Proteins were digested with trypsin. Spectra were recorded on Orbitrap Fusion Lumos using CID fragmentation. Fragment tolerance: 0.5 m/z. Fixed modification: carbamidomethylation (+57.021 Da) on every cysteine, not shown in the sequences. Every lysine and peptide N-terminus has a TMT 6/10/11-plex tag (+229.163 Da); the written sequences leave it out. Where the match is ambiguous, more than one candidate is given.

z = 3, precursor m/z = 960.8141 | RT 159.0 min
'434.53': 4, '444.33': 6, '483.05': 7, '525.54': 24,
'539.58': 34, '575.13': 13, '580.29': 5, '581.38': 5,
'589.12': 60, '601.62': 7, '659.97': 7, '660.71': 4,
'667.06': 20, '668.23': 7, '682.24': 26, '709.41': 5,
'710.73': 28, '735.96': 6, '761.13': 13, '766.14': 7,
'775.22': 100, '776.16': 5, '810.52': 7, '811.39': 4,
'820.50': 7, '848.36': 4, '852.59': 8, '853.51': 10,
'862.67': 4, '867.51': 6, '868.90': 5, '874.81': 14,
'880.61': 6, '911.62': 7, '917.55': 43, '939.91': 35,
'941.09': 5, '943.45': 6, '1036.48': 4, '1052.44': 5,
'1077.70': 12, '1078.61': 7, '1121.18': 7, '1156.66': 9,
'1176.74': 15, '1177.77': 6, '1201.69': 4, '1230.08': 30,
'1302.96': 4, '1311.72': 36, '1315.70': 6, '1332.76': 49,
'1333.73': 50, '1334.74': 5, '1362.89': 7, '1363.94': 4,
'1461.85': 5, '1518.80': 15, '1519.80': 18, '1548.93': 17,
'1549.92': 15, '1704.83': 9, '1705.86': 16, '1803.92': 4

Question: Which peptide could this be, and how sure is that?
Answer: VDHQTGPIVWGEPGTNGQHAFYQL, probability 99%

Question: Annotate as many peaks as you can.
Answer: 434.53 is b6++ | 444.33 is b2+ | 483.05 is b7++ | 539.58 is b8++ or y9++ | 581.38 is b3+ | 589.12 is b9++ | 667.06 is y12++ | 682.24 is b10++ | 709.41 is b4+ | 710.73 is b11++ | 766.14 is b12-H2O++ | 775.22 is b12++ | 810.52 is b5+ | 811.39 is b5+ M+1 | 867.51 is b6+ | 874.81 is b22+++ | 917.55 is b23+++ | 1077.70 is b8+ or y9+ | 1176.74 is b9+ | 1177.77 is b9+ M+1 | 1230.08 is b21++ | 1315.70 is y12-NH3+ | 1332.76 is y12+ | 1333.73 is y12+ M+1 | 1362.89 is b10+ | 1363.94 is b10+ M+1 | 1461.85 is y13+ | 1518.80 is y14+ | 1548.93 is b12+ | 1549.92 is b12+ M+1 | 1704.83 is y15+

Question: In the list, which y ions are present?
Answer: y12, y13, y14 and y15.

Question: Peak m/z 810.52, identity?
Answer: For m/z 810.52, the assignment is b5+: the first 5 residues (VDHQT), charge 1+.